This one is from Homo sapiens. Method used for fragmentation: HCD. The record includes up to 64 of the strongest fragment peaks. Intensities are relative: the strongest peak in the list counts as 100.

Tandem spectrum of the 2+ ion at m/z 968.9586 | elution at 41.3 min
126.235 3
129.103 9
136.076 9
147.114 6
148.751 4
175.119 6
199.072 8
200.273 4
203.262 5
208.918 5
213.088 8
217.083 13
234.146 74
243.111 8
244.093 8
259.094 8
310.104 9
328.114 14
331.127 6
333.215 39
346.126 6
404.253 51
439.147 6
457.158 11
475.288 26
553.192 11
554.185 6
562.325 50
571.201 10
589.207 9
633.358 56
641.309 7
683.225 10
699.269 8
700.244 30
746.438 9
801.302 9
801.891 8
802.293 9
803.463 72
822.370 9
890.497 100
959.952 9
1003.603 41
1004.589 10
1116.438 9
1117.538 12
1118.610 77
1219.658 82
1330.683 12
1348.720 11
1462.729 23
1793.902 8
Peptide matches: {"EESENQ(deam)TDLSGLASAAVSK": 0.55, "EESENQTDLSGLASAAVSK as its M+1 isotope": 0.35}
Either deamidation, or the instrument picked a heavier isotope.
From protein: DNA repair protein XRCC4 (XRCC4, Q13426)
Labelled peaks, taking the likeliest candidate: 129.103 (y1-H2O) | 147.114 (y1) | 199.072 (ES-H2O internal) | 217.083 (ES internal) | 234.146 (y2) | 244.093 (EN internal) | 259.094 (b2) | 328.114 (b3-H2O) | 331.127 (SEN internal) | 333.215 (y3) | 346.126 (b3) | 404.253 (y4) | 457.158 (b4-H2O) | 475.288 (y5) | 562.325 (y6) | 571.201 (b5-H2O) | 589.207 (b5) | 633.358 (y7) | 700.244 (b6-H2O) | 746.438 (y8) | 801.302 (b7-H2O) | 803.463 (y9) | 890.497 (y10) | 959.952 (precursor-H2O^2) | 1116.438 (b10-H2O) | 1118.610 (y12) | 1219.658 (y13) | 1330.683 (y14-H2O) | 1348.720 (y14) | 1462.729 (y15)